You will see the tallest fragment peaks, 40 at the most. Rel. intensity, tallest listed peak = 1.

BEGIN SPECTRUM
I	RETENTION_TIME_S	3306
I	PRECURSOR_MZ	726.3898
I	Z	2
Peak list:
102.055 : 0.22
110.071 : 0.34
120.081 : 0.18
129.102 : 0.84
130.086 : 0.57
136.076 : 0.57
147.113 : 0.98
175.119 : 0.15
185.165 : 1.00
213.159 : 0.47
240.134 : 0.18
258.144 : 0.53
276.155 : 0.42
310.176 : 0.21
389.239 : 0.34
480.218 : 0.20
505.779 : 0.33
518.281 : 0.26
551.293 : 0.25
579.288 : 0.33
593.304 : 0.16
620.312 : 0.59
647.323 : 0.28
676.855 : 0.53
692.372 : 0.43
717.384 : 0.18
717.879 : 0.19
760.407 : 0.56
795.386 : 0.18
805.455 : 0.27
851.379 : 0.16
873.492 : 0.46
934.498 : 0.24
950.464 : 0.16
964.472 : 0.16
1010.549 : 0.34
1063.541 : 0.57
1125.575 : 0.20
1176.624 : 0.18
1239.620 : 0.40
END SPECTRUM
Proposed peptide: VLNDHLLEELEK
Certainty: very strong, 99%
Could also be: nothing close
Chemical formula: C64H106N16O22
Calculated mass: 1450.7668 Da
Precursor mass error: -1.2 ppm
Share of listed intensity explained: 87%
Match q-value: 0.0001
Ions assigned:
m/z 185.165: a2
m/z 147.113: y1
m/z 129.102: y1-H2O
m/z 620.312: y10^2
m/z 130.086: y1-NH3
m/z 1063.541: b9
m/z 760.407: y6
m/z 676.855: y11^2
m/z 258.144: y2-H2O
m/z 213.159: b2
m/z 873.492: y7
m/z 692.372: b6
m/z 276.155: y2
m/z 1239.620: y10
m/z 110.071: Imm-H
m/z 389.239: y3
m/z 1010.549: y8
m/z 505.779: y8^2
m/z 579.288: b5
m/z 647.323: y5
m/z 805.455: b7
m/z 518.281: y4
m/z 551.293: a5
m/z 934.498: b8
m/z 102.055: Imm-E
m/z 310.176: b3-NH3
m/z 480.218: int LNDH
m/z 1125.575: y9
m/z 717.879: parent-NH3^2
m/z 717.384: parent-H2O^2
m/z 1176.624: b10

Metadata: The analysed material came from Moorella thermoacetica ATCC 39073. Sample conditions: strain: ATCC 39073; material: spores; treatment: sporulation at 55 °C; medium: meat liver agar; extract: total spore protein extract. The peptides come from proteins digested with trypsin. MS/MS on Exactive Plus, fragmentation by HCD.